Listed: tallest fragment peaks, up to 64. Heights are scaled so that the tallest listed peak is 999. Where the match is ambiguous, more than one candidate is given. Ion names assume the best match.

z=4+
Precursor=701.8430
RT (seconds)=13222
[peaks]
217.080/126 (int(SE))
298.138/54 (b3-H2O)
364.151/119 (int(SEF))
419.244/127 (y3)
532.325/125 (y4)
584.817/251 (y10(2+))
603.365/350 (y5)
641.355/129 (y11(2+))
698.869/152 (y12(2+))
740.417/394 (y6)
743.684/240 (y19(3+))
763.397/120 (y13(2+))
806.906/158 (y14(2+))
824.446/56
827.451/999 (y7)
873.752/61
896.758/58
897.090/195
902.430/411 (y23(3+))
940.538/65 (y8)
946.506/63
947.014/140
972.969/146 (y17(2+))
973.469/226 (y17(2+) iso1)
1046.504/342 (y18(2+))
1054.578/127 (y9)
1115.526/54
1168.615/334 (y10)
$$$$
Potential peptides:
  VSEFIHFAC[Carbamidomethyl]TSEDINNLSHALMLR (near certain)
Elemental formula: C122H190N34O38S2; Calculated monoisotopic mass: 2803.3422 Da; Precursor error: +0.3 ppm; Backbone bonds with an ion: 16 of 23; Protein match: Adenylosuccinate lyase (purB, Q88FR7); Location: 113-136; Protein's organism: Pseudomonas putida; Neutral mass: 2803.343 Da; Order taken from the database: S2-I5, A8-T10, M22-R24

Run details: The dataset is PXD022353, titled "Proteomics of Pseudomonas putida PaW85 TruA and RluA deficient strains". In terms of species, the sample is from Pseudomonas putida KT2440. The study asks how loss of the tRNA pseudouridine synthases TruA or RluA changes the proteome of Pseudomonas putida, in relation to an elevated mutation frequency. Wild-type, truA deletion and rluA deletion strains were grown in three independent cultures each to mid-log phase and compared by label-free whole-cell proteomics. Sample details: strain: PaW85 (KT2440 isogenic); material: whole cells; genotype: rluA deletion; medium: M9 glucose + casamino acids; time: mid-log phase. The proteins had been digested by trypsin. Spectrometer: LTQ Orbitrap XL.